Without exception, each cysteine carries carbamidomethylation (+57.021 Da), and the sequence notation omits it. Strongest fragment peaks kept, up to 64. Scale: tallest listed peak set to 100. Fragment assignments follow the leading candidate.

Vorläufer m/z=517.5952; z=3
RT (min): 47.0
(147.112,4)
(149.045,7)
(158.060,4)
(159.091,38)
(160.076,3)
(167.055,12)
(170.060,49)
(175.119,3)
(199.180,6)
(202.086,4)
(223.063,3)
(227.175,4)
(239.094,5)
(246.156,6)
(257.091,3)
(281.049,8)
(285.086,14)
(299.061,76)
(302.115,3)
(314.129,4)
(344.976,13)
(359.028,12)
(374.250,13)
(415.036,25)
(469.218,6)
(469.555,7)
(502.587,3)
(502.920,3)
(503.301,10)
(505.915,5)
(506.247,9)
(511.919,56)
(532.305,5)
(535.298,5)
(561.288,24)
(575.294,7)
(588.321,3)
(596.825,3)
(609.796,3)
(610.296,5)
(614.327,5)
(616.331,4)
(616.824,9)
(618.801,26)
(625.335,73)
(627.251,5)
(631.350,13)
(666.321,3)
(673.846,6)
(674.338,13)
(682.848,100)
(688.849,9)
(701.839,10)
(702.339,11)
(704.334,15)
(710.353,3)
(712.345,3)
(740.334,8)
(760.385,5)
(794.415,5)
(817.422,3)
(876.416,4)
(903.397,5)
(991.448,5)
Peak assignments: y1 +K 147.11, y3 +AR 374.25, y5 +QE 631.35, y6 +Y 794.42, y8²⁺ +RL 532.31, y9²⁺ +E 596.83, y10²⁺ +G 625.34, y11²⁺ +D 682.85, b2 +WD 302.12, y5-NH3 614.33, y10-H2O²⁺ 616.33, y10-NH3²⁺ 616.82, y11-H2O²⁺ 673.85, y11-NH3²⁺ 674.34, b5-NH3 627.25, b5-NH3²⁺ 314.13, b6-NH3 740.33, b7-NH3 903.40, prec-NH3³⁺ 511.92, imm W 159.09
Possible peptides:
- WDGERLYQEARK	very strong, 99%
Mods: none | Molecular formula: C68H103N21O21 | Error: +0.0 ppm | Matched intensity: 46% | Organism: Homo sapiens

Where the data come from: Sample source (organism): Homo sapiens. Conditions of this sample: strain: NB4; material: cells; medium: RPMI-1640; method: label-free nanoLC-MS/MS, Q Exactive, Top10 HCD. Protease: trypsin. Fragmentation by HCD.